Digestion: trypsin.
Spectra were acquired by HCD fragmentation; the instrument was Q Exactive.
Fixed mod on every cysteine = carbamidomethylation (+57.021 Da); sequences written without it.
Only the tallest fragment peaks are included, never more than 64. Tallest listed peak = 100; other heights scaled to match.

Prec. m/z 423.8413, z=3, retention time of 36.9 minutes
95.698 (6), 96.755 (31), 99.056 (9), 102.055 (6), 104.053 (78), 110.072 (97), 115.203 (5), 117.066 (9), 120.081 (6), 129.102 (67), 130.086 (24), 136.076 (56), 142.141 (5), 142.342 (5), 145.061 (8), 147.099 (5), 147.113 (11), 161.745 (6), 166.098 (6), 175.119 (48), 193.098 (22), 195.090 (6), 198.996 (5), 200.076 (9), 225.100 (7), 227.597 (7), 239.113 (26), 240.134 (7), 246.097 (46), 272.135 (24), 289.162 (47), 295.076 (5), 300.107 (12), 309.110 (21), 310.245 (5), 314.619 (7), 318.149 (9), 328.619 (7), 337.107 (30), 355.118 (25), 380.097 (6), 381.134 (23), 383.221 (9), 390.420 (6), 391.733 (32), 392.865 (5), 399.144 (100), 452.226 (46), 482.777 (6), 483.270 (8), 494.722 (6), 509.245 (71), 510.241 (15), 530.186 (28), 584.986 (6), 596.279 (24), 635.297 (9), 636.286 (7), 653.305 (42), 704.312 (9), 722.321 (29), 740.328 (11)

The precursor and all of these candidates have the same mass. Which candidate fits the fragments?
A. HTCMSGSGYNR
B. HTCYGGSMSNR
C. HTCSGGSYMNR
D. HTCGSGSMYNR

A = HTCMSGSGYNR. For the b and y ions, the match counts are 13 for A, 5 for B, 5 for C and 6 for D.

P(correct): 99%
Fragment matches:
* 104.053 = imm(M)
* 110.072 = imm(H)
* 117.066 = int. SG-CO
* 136.076 = imm(Y)
* 145.061 = int. SG
* 175.119 = y1
* 200.076 = b3^2
* 239.113 = b2
* 272.135 = y2-NH3
* 289.162 = y2
* 300.107 = b5-H2O^2
* 309.110 = b5^2
* 318.149 = y6-H2O^2
* 328.619 = b6-H2O^2
* 381.134 = b7^2
* 399.144 = b3
* 452.226 = y3
* 509.245 = y4
* 530.186 = b4
* 596.279 = y5
* 635.297 = y6-H2O
* 653.305 = y6
* 722.321 = y7-H2O
* 740.328 = y7